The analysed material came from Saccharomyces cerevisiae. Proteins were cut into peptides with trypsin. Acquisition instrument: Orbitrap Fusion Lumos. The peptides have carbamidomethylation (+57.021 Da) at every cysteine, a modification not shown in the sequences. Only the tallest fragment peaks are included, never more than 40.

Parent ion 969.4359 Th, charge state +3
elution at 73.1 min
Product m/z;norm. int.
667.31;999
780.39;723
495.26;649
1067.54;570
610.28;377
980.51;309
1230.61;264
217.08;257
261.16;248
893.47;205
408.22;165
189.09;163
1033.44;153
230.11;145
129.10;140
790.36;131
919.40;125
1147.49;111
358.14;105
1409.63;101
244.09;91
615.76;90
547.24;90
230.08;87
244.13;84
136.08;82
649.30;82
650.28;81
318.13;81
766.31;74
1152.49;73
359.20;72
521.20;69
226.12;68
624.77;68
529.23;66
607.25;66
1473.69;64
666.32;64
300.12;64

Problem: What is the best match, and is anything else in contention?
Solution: SETQTKDENNTANDQYSSILGN[Deamidated]SFNK
Estimated confidence: 0.98

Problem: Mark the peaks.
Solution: y1-H2O 129.10, Y immonium 136.08, a2 189.09, b2 217.08, internal-ND 230.08, internal-TQ 230.11, internal-EN 244.09, y2-NH3 244.13, y2 261.16, b3-H2O 300.12, b3 318.13, internal-ENN 358.14, y3 408.22, y4 495.26, internal-NDQY 521.20, b5-H2O 529.23, b5 547.24, y5 610.28, b11-H2O²⁺ 615.76, b11²⁺ 624.77, y6-H2O 649.30, y6-NH3 650.28, y6 667.31, b14-NH3²⁺ 766.31, y7 780.39, b7 790.36, y8 893.47, b8 919.40, y9 980.51, b9 1033.44, y10 1067.54, b10 1147.49, y11 1230.61, y13 1473.69